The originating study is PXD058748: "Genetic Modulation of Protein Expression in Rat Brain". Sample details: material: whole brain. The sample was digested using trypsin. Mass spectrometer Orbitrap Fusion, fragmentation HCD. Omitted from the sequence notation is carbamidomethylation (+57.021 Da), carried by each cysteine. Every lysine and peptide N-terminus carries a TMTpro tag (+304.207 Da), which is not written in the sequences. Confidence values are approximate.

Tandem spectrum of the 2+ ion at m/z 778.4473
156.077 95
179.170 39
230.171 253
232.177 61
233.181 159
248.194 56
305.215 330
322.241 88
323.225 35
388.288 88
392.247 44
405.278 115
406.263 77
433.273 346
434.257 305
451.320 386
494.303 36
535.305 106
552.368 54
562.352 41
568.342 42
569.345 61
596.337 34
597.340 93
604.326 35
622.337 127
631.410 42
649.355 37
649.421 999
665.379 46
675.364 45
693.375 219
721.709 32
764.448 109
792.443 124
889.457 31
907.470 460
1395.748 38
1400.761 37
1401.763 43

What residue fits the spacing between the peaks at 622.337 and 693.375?
The observed gap, 71.038, agrees with the residue mass of alanine (A), 71.037.

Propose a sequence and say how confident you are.
ETSAVDPTK 99%

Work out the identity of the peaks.
305.22 -> cleaved tag, 406.26 -> a1+, 434.26 -> b1+, 451.32 -> y1+, 535.31 -> b2+, 552.37 -> y2+, 604.33 -> b3-H2O+, 622.34 -> b3+, 631.41 -> y3-H2O+, 649.42 -> y3+, 665.38 -> a4+, 675.36 -> b4-H2O+, 693.38 -> b4+, 764.45 -> y4+, 792.44 -> b5+, 889.46 -> b6-H2O+, 907.47 -> b6+